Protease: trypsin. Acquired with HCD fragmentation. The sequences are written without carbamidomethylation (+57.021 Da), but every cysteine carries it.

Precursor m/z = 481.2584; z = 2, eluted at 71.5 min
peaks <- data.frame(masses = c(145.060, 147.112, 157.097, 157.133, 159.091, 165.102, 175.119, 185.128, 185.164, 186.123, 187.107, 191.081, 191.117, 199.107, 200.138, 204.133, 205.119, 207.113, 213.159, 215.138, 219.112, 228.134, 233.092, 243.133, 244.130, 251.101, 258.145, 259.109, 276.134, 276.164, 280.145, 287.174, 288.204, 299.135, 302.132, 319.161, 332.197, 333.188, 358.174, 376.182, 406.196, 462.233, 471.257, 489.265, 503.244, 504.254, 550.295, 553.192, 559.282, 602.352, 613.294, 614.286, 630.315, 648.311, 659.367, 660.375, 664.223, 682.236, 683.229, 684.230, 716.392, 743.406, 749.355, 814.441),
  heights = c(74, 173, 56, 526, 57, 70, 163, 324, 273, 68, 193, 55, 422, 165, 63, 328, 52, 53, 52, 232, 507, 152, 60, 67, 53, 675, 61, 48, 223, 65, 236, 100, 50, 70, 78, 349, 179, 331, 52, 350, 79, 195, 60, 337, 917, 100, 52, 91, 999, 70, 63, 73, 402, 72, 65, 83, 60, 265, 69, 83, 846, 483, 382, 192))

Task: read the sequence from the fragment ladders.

Precursor record: m/z 481.2584 | charge 2+ | neutral mass 960.502 Da.

y series read C-terminus first; origin at water plus a proton (19.018):
y1 175.119: +156.101 = R
y2 276.164: +101.045 = T
y3 333.188: +57.024 = G
y4 462.233: +129.045 = E
y5 559.282: +97.049 = P
y6 630.315: +71.033 = A
y7 743.406: +113.091 = L/I
y8 814.441: +71.035 = A
Intact peptide (MH+) less the final y ion: 147.07 = F

b ions, from the N-terminus, starting at a proton (1.007):
b2 219.112: +218.105 = possibly A + F
b3 332.197: +113.085 = L/I

The spectrum is assigned to FALAPEGTR, calculated mass 960.503 Da. The mass differences alone cannot distinguish L from I.

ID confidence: 0.99
Assignments: [(175.119, "y1"), (276.164, "y2"), (333.188, "y3"), (462.233, "y4"), (559.282, "y5"), (280.145, "y5++"), (630.315, "y6"), (743.406, "y7"), (814.441, "y8"), (219.112, "b2"), (332.197, "b3"), (613.294, "y6-NH3"), (191.117, "a2")]